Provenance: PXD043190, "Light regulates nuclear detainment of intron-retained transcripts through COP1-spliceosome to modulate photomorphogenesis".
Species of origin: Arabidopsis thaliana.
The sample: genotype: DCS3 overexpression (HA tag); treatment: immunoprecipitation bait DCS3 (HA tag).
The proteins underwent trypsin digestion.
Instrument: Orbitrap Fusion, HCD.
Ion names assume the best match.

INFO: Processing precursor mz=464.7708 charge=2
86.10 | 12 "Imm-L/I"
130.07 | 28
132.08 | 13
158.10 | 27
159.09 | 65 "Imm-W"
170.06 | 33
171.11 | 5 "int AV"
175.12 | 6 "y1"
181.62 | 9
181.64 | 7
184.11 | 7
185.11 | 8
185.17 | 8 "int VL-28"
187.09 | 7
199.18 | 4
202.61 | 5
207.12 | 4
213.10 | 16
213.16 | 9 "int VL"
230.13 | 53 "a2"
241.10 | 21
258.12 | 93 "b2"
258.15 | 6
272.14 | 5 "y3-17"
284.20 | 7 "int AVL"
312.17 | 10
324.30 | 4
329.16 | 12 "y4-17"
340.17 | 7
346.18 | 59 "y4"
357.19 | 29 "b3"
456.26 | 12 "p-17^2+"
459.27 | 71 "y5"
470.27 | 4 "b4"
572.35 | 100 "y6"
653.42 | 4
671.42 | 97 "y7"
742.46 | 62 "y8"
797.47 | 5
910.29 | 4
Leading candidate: WAVLIGGGR, probability 0.99
Formula: C43H69N13O10
Error: -2.1 ppm
Bonds covered: 6 of 8
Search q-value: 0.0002
Measured neutral mass: 927.527 Da
Order taken from the database: none